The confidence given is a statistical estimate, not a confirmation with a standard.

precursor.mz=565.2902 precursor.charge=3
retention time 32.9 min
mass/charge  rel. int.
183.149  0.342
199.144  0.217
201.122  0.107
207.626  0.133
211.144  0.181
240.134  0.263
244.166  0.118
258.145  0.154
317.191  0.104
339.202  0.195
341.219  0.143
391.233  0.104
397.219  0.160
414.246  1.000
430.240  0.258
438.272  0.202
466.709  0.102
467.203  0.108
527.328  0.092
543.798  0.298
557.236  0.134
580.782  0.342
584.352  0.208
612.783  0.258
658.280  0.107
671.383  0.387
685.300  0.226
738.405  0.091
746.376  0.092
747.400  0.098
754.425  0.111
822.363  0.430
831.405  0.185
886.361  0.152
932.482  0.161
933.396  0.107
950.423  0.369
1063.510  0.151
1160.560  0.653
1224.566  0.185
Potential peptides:
1. KYVLNEEM(ox)SGLPAAR: 99%
Modifications: oxidation on M8
Elemental formula: C73H120N20O24S
Calculated monoisotopic mass: 1692.8505 Da
Error: -1.0 ppm
Matched intensity: 34%
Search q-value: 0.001
Protein match: Fatty acyl-CoA reductase 1 (FAR1, Q8WVX9)
Residues: 443-457
Organism: Homo sapiens
Precursor neutral mass: 1692.849 Da
Fragment ions:
m/z 207.63: y4++
m/z 240.13: internal PAA
m/z 258.15: internal SGL
m/z 317.19: y3
m/z 339.20: internal GLPA
m/z 391.23: b3
m/z 397.22: y4-NH3
m/z 414.25: y4
m/z 527.33: y5
m/z 584.35: y6
m/z 671.38: y7
m/z 747.40: b6
m/z 754.43: y8-CH4SO

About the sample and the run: The specimen is from Homo sapiens. Sample details: material: cells (anti-HA immunoprecipitate); genotype: HA-iRhom2 wild type; treatment: KRAS G12V expression; medium: DMEM high glucose with 10% FBS; extract: anti-HA pull-down, on-bead tryptic digest. Protein cleavage by trypsin. The spectra come from Q Exactive, and fragmentation was by HCD.